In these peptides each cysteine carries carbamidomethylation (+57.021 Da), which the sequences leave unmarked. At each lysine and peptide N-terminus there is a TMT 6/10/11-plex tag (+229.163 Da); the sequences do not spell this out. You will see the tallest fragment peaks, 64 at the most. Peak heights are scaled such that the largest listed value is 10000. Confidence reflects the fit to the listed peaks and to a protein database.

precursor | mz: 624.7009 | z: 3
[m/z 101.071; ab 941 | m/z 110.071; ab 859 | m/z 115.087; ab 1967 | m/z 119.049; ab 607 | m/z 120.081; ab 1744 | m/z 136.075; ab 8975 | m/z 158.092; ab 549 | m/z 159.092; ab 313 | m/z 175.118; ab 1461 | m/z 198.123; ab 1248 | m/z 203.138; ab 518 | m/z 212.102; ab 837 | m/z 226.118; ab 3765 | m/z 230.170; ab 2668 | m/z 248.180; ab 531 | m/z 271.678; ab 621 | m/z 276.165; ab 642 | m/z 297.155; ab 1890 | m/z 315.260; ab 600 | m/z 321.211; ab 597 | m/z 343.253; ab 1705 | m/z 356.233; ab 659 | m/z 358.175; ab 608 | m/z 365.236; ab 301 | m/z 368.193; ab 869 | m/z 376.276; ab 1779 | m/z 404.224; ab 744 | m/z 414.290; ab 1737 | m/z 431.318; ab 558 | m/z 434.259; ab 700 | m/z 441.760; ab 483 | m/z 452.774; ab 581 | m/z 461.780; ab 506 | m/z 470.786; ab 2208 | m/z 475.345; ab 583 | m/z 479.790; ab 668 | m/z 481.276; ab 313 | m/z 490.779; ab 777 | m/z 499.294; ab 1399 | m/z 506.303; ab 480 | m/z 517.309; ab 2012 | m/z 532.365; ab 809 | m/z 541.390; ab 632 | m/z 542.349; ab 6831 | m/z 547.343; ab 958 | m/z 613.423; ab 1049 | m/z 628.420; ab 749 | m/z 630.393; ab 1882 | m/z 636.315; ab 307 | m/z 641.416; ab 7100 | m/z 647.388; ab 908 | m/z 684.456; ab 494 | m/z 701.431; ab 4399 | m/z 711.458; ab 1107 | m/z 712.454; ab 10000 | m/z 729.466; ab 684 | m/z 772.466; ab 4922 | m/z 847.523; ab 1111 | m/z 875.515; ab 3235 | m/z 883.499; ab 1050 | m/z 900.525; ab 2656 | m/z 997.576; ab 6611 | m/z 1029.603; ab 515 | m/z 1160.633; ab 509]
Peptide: IAQVAYPQAALIQTR 99%
Modifications: only the fixed ones
Formula: C82[13C]4H143N22[15N]O23
Monoisotopic mass: 1871.0832 Da
Precursor mass error: -1.2 ppm
Intensity explained: 77%
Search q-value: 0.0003
Order not fixed by the main ion series: none
Matched peaks: [(101.071, "imm Q"), (136.075, "imm Y"), (158.092, "y1-NH3"), (175.118, "y1"), (198.123, "int. PQ-CO"), (226.118, "int. PQ"), (230.170, "tag ion"), (276.165, "y2"), (297.155, "int. PQA"), (315.260, "a1"), (343.253, "b1"), (368.193, "int. PQAA"), (404.224, "y3"), (414.290, "b2"), (441.760, "y8-H2O 2+"), (481.276, "int. PQAAL"), (490.779, "y9-NH3 2+"), (499.294, "y9 2+"), (517.309, "y4"), (542.349, "b3"), (613.423, "a4"), (630.393, "y5"), (641.416, "b4"), (684.456, "a5"), (701.431, "y6"), (712.454, "b5"), (772.466, "y7"), (847.523, "a6"), (875.515, "b6"), (883.499, "y8-NH3"), (900.525, "y8"), (997.576, "y9"), (1160.633, "y10")]

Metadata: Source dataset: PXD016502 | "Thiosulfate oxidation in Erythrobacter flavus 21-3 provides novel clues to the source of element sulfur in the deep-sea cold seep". The material is from Qipengyuania flava. Recorded for this sample: strain: 21-3; genome: CP032228; material: cells; genotype: wild type; medium: 2216E marine broth in artificial seawater. Protease: trypsin. Fragmentation: HCD; instrument: Q Exactive Plus.